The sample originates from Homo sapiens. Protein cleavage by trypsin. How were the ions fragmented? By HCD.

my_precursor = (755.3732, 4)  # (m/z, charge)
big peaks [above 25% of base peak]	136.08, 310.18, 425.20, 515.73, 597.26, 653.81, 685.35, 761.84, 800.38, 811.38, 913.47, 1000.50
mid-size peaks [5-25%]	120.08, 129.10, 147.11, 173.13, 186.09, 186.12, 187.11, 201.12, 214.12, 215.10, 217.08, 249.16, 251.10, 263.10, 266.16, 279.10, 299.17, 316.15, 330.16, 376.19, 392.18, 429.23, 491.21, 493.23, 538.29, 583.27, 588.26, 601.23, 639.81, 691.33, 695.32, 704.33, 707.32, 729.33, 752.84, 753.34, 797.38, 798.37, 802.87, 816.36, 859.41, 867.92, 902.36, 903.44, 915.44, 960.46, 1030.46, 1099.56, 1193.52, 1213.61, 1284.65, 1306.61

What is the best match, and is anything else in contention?
KHGENYSVDYLTDVLANVSLDFLDYK (prob. 0.99)

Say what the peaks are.
1000.50,y8+
761.84,b13++
811.38,b14++
800.38,y6+
136.08,immonium Y
310.18,y2+
597.26,b10++
913.47,y7+
685.35,y5+
515.73,b9++
653.81,b11++
425.20,y3+
1030.46,b9+
316.15,int(TDV)
867.92,b15++
753.34,b13-H2O++ isotope
903.44,b16++
752.84,b13-H2O++
1213.61,y10+
915.44,b8+
1099.56,y9+
1193.52,b10+
538.29,y4+
704.33,b12++
251.10,int(YS)
695.32,b12-H2O++
1284.65,y11+
960.46,b17++
186.12,int(NV-CO)
173.13,int(SL-CO)
186.09,int(AN)
376.19,int(LDF)
120.08,immonium F
816.36,b7+
729.33,b6+
279.10,int(DY)
187.11,int(SV)
129.10,y1-H2O+
147.11,y1+
802.87,b14-NH3++
1306.61,b11+
217.08,int(TD)
429.23,int(LTDV)
491.21,int(DFLD)
493.23,int(DYLT)
392.18,y6-NH3++
201.12,int(SL)
215.10,int(VD)
299.17,int(LAN)
263.10,int(DF)
214.12,int(NV)
859.41,b15-NH3++
266.16,b2+
330.16,int(LTD)
588.26,b10-H2O++

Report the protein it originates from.
N-acetylglucosamine-6-sulfatase (GNS, P15586), residues 194 to 219.

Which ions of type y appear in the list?
y1, y2, y3, y4, y5, y6, y7, y8, y9, y10 and y11.

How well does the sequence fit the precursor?
The computed m/z is 755.3737; the error is therefore -0.7 ppm.

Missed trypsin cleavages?
1 missed, following K1.